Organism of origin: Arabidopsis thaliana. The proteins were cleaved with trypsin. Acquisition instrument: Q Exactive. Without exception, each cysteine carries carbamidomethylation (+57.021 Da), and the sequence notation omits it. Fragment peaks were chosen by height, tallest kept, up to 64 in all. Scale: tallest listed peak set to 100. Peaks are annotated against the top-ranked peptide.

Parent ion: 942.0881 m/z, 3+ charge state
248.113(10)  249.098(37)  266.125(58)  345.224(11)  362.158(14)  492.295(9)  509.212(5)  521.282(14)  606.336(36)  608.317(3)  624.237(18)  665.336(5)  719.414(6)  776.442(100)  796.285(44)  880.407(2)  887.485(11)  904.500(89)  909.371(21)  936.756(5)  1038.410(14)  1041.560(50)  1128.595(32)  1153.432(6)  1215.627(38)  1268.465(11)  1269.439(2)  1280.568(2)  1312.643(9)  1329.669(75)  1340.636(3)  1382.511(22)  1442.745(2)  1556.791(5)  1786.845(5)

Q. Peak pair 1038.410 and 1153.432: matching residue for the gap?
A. They sit 115.022 apart, and that matches aspartate (D) (residue mass 115.027).

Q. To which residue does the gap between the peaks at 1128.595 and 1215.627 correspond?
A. The residue matching the gap of 87.032 is serine (S), residue mass 87.032.

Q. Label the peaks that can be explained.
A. 345.224 = y3 +AVR; 492.295 = y4 +F; 606.336 = y5 +N; 719.414 = y6 +I; 776.442 = y7 +G; 904.500 = y8 +Q; 1041.560 = y9 +H; 521.282 = y9^2; 1128.595 = y10 +S; 1215.627 = y11 +S; 608.317 = y11^2; 1329.669 = y12 +N; 665.336 = y12^2; 1442.745 = y13 +I; 1556.791 = y14 +N; 1786.845 = y16 +DD; 266.125 = b2 +HQ; 509.212 = b4 +NE; 624.237 = b5 +D; 796.285 = b7 +GD; 909.371 = b8 +L; 1038.410 = b9 +E; 1153.432 = b10 +D; 1268.465 = b11 +D; 1382.511 = b12 +N; 1312.643 = y12-NH3; 248.113 = b2-H2O; 249.098 = b2-NH3; 362.158 = b3-H2O

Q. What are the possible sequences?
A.
  HQNEDGDLEDDNINSSHQGINFAVR	very strong

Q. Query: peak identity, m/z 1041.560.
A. The ion observed at m/z 1041.560 is y9. It represents the last 9 residues (HQGINFAVR), charge 1+.